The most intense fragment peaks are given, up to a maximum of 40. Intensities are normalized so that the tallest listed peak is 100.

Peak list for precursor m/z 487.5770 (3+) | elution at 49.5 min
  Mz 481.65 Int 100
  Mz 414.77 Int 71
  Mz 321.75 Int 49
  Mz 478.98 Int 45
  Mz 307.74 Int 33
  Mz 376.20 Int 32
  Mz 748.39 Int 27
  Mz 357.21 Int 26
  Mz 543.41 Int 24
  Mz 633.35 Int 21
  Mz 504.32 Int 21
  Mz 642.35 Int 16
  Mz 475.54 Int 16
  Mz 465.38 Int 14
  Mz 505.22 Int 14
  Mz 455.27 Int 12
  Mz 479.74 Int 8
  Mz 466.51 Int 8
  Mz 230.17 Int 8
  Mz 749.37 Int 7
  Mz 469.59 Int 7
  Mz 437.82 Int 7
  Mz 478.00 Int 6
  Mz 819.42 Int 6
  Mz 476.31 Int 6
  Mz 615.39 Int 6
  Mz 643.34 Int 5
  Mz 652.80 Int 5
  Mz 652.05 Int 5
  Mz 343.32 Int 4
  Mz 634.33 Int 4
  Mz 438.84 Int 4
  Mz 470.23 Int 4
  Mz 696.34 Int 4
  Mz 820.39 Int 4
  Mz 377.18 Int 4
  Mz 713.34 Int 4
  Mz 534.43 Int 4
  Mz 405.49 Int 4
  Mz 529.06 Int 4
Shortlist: {"(+229.16)-C(+57.02)DHADEQK(+229.16)": "99%"}
Formula: C54[13C]8H99N15[15N]2O21S
Calculated mass: 1459.7131 Da
Cleavages seen: 6 of 7
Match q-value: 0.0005
Precursor neutral mass: 1459.709 Da
Residues the ladder does not order: C1-D2
Matched peaks:
b3++ 321.75
b4++ 357.21
y1 376.20
y1 isotope 377.18
b5++ 414.77
y6++ 478.98
prec-H2O+++ 481.65
y2 504.32
b7++ 543.41
y3-H2O 615.39
y3 633.35
y3 isotope 634.33
b3 642.35
b3 isotope 643.34
b4 713.34
y4 748.39
y4 isotope 749.37
y5 819.42
y5 isotope 820.39

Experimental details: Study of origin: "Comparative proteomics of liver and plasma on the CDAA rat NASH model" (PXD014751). The sample is from Rattus norvegicus. Recorded for this sample: strain: Han Wistar (RjHan:WI); time: 12 weeks on diet; diet: CDAA and CSAA animals mixed in one TMT plex. Proteins were proteolysed with trypsin. Setup: Orbitrap Fusion Lumos, CID. Fragment m/z values are accurate only to about 0.5.